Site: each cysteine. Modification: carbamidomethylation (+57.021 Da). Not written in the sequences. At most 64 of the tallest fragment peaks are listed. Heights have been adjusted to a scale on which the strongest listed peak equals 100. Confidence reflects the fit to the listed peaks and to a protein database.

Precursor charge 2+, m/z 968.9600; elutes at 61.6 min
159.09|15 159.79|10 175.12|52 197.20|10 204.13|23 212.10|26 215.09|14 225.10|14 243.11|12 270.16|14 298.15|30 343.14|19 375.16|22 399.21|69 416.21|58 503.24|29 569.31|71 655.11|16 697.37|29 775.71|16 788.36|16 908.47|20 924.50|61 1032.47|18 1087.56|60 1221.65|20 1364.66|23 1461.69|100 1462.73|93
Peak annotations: 175.12 (y(1)) | 212.10 (int(NP)) | 215.09 (b(2)-H2O) | 225.10 (int(SH)) | 243.11 (int(QN)) | 343.14 (b(3)-H2O) | 375.16 (int(PNY)) | 399.21 (y(3)) | 569.31 (y(5)) | 697.37 (y(6)) | 924.50 (y(8)) | 1087.56 (y(9)) | 1364.66 (y(11))
Sequence: MTQNPNYYNLQGISHR at M+1
Conf.: high
PTMs: none | Formula: C83H126N26O26S | Theoretical neutral mass: 1934.9057 Da | Bonds covered: 7 of 15 | Source protein: U5 small nuclear ribonucleoprotein 200 kDa helicase (SNRNP200, O75643) | Protein positions: 1764-1779 | Order taken from the database: M1-P5, N6-Y7, N9-L10, G12-I13, S14-H15

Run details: The specimen is from Homo sapiens. Sample conditions: material: cultured cells; fraction: HILIC fraction 13. Digestion protease: trypsin. Ions fragmented via HCD.